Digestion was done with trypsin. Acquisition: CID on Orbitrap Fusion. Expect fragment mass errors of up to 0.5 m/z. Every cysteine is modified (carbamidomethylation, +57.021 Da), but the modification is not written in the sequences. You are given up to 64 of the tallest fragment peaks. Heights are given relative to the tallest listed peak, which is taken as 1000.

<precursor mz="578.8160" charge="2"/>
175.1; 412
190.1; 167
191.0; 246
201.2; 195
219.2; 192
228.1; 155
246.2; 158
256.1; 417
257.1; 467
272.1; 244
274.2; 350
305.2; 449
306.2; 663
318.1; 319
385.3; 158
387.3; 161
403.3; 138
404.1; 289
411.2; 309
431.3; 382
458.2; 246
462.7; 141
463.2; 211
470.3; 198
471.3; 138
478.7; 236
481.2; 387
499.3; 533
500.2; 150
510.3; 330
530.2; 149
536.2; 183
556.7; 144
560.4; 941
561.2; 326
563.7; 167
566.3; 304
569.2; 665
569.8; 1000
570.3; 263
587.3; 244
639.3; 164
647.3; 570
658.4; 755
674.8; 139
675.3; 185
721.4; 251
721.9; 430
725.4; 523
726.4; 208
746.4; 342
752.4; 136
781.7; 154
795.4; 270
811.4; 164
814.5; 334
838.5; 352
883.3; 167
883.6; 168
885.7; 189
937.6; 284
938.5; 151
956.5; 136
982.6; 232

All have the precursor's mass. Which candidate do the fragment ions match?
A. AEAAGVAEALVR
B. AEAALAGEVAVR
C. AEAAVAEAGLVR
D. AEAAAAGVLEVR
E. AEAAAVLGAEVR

A
b and y ion matches: 16 for A, 10 for B, 11 for C, 11 for D and 11 for E.

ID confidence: 99%
Annotation:
175.1: y1
201.2: b2
272.1: b3
274.2: y2
387.3: y3
458.2: y4
499.3: b6
500.2: b6 M+1
569.8: precursor-H2O^2
587.3: y5
658.4: y6
752.4: b9-H2O
814.5: y8
883.3: b10
885.7: y9
956.5: y10
982.6: b11